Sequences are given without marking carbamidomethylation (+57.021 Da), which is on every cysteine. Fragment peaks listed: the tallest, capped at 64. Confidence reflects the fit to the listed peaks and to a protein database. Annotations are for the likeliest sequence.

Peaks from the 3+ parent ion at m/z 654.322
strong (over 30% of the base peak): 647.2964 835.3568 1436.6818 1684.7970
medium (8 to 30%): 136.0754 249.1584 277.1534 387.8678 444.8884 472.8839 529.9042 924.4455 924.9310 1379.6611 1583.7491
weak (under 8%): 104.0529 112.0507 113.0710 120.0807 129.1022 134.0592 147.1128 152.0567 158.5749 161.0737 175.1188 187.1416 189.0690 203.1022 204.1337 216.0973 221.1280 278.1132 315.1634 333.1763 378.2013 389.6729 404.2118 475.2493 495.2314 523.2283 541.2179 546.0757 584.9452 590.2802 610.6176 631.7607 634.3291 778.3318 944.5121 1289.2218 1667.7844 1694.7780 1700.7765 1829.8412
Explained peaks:
| m/z | ion |
|---|---|
| 120.0807 | Imm-F |
| 136.0754 | Imm-Y |
| 175.1188 | y_1 |
| 216.0973 | internal-NT |
| 249.1584 | a_2 |
| 277.1534 | b_2 |
| 378.2013 | b_3 |
| 1379.6611 | y_12 |
| 1436.6818 | y_13 |
| 1583.7491 | y_14 |
| 1667.7844 | y_15-NH3 |
| 1684.7970 | y_15 |
| 1829.8412 | y_16-H2O |
Best match: IYTFGPTFRAENSNTSR
Estimated probability: 0.90
Modifications: none
Formula: C86H129N25O28
Monoisotopic mass: 1959.9439 Da
Share of listed intensity explained: 47%
Backbone bonds with an ion: 5 of 16
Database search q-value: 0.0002
Source protein: Asparagine--tRNA ligase (asnS, P58694)
Residues: 226-242
Observed mass: 1959.944 Da

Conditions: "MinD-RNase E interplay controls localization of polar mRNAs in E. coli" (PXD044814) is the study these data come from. Organism of origin: Escherichia coli. The sample: strain: chi1488 (minicell-producing); material: minicells (cell poles); extract: anti-GFP pull-down of MS2-GFP-bound RNA, on-bead tryptic digest. Protease used: trypsin. Which instrument? Q Exactive Plus. The software merged each recognised isotope cluster into one peak at charge 1.